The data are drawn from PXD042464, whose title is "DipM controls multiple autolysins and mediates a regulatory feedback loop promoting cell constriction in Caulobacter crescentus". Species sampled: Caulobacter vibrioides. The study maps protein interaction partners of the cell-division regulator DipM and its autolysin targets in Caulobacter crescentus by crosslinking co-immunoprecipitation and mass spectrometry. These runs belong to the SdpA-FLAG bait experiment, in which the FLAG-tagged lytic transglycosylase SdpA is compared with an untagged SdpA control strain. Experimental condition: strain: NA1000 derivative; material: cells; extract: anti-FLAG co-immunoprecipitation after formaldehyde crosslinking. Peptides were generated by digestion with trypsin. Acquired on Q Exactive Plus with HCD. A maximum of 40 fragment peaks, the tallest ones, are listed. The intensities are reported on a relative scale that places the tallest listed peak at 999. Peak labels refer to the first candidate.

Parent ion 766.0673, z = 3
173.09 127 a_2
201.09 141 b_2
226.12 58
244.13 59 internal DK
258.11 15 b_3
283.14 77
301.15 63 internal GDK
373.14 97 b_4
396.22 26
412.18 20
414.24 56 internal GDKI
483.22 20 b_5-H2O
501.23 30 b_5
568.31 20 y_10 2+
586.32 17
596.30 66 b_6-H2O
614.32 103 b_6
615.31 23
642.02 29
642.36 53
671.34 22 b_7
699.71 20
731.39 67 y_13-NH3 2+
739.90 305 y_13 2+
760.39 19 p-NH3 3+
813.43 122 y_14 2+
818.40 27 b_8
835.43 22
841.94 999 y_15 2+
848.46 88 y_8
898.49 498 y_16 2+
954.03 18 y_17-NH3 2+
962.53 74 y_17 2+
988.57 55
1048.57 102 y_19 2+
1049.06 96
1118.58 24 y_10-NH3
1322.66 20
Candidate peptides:
1. AEGDKIGFPFVMRPSYVLGGR: 0.90
Modified residues: none; Theoretical neutral mass: 2295.1834 Da; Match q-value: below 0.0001; From protein: Carbamoyl phosphate synthase large chain (carB, Q9A4D6); Location: 715-735; Protein's organism: Caulobacter vibrioides; Stretches of unproven order: A1-E2, P9-V11, M12-R13, P14-R21